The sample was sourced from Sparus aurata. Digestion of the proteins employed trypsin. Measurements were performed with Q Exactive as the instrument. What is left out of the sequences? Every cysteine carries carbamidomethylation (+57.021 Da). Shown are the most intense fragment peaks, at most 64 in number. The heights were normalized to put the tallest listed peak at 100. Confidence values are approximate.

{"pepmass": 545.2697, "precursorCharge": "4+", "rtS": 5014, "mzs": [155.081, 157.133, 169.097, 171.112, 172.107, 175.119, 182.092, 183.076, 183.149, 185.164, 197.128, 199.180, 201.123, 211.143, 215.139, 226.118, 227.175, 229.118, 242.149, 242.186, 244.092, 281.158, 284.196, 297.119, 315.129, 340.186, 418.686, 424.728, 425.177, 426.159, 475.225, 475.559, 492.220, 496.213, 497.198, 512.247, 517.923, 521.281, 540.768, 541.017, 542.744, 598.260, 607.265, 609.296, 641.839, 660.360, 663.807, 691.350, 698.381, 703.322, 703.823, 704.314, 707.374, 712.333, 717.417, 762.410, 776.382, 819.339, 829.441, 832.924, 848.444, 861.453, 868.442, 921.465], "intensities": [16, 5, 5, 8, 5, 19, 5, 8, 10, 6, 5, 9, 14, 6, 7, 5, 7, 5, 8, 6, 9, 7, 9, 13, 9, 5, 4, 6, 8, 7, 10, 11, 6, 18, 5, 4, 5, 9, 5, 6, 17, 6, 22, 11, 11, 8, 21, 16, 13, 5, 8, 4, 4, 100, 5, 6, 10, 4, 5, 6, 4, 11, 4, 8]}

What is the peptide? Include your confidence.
{"QANEALKPLETFCDETRR": 0.99}

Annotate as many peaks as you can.
712.333,y11^2
607.265,y9^2
663.807,y10^2
175.119,y1
496.213,b5-H2O
542.744,y8^2
297.119,b3-NH3
475.559,y11^3 iso1
609.296,b6-H2O
183.149,int(PL-CO)
776.382,y12^2
475.225,y11^3
315.129,int(ANE)
244.092,int(NE)
425.177,b4-H2O
703.823,y11-NH3^2
183.076,b2-NH3
426.159,b4-NH3
281.158,y4^2
541.017,p-NH3^4
211.143,int(PL)
598.260,y9-H2O^2
832.924,y13^2
492.220,y7^2
242.186,int(LK)
226.118,y5^3
703.322,y11-H2O^2
172.107,a2
182.092,b2-H2O
340.186,int(PLE)
497.198,b5-NH3
540.768,p-H2O^4
517.923,y12^3
868.442,y14^2
819.339,y6-NH3
418.686,y6^2

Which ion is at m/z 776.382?
The ion observed at m/z 776.382 is y12^2. It represents the last 12 residues (KPLETFCDETRR), charge 2+.

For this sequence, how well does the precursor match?
m/z (calc) = 545.2707; error = -1.8 ppm.